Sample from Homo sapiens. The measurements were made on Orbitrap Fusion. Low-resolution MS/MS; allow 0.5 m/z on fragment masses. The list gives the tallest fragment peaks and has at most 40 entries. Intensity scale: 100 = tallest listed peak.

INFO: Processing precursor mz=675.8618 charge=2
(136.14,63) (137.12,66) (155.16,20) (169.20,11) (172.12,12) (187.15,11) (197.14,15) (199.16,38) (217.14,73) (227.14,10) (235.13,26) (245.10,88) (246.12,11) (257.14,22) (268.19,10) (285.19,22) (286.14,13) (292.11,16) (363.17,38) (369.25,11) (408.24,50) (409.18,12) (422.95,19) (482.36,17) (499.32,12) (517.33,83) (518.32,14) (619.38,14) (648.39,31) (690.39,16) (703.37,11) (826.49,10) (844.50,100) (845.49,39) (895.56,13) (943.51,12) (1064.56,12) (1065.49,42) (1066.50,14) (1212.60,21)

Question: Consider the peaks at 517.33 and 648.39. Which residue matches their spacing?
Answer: gap=131.06; residue=methionine (M); residue mass=131.04

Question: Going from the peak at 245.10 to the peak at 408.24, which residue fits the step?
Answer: The interval measures 163.14 and matches tyrosine (Y), residue mass 163.06.

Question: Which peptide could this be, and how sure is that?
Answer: MLYVPVMPGHAK(+8)
Confidence in the match: 99%

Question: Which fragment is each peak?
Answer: 155.16 = y1, 363.17 = y3, 517.33 = y5, 648.39 = y6, 844.50 = y8, 422.95 = y8++, 943.51 = y9, 245.10 = b2, 408.24 = b3, 703.37 = b6, 137.12 = y1-H2O, 499.32 = y5-H2O, 826.49 = y8-H2O, 227.14 = b2-H2O, 217.14 = a2, 136.14 = immonium Y, 409.18 = b3 isotope, 518.32 = y5 isotope, 845.49 = y8 isotope

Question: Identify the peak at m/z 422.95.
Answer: It is y8++ at m/z 422.95: the last 8 residues (PVMPGHAK), charge 2+.

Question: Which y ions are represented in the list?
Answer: y1, y3, y5, y6, y8 and y9.